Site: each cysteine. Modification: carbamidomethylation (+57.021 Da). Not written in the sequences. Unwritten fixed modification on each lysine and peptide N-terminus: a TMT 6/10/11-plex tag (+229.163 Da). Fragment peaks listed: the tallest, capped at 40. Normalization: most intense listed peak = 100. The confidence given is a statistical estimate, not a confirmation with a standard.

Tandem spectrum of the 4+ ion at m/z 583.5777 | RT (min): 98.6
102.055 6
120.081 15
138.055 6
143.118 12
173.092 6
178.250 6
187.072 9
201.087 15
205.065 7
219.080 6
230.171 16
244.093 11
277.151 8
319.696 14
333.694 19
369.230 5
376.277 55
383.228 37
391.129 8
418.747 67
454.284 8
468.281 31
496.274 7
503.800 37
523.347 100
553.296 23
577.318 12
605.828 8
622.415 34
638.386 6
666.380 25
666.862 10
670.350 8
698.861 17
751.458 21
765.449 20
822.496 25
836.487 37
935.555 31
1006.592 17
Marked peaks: 376.277 = y1 +K | 523.347 = y2 +F | 622.415 = y3 +V | 751.458 = y4 +E | 822.496 = y5 +A | 496.274 = b2 +EH | 553.296 = b3 +G | 277.151 = b3(2+) | 666.380 = b4 +I | 333.694 = b4(2+) | 765.449 = b5 +V | 383.228 = b5(2+) | 836.487 = b6 +A | 418.747 = b6(2+) | 935.555 = b7 +V | 468.281 = b7(2+) | 1006.592 = b8 +A | 503.800 = b8(2+) | 577.318 = b9(2+) +M(+15.99) | 605.828 = b10(2+) +G | 670.350 = b11(2+) +E | 698.861 = b12(2+) +G | 638.386 = a4 | 173.092 = int(AE-CO) | 187.072 = int(GE) | 201.087 = int(AE) | 205.065 = int(M(+15.99)G) | 219.080 = int(AM(+15.99)) | 244.093 = int(GEG) | 391.129 = int(M(+15.99)GEG) | 102.055 = Imm-E | 120.081 = Imm-F | 230.171 = whole tag
Potential peptides: {"EHGIVAVAM(+15.99)GEGIAEVFK": "firm, 99%"}
Modifications: oxidation on M9; Formula: C99[13C]8H173N23[15N]2O30S; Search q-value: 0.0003; Protein: Dak phosphatase (Dhaf_3837, B8FS65); Residues: 343-360; Organism: Desulfitobacterium hafniense; Order not fixed by the main ion series: E1-H2

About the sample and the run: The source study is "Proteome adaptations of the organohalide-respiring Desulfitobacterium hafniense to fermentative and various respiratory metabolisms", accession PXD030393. In terms of species, the sample is from Desulfitobacterium hafniense DCB-2. Sample conditions: strain: DCB-2; material: cells; extract: OFF-Gel peptide fraction; fraction: 03. The protease used was trypsin. Instrument used: Orbitrap Fusion Lumos. Fragmentation used: HCD.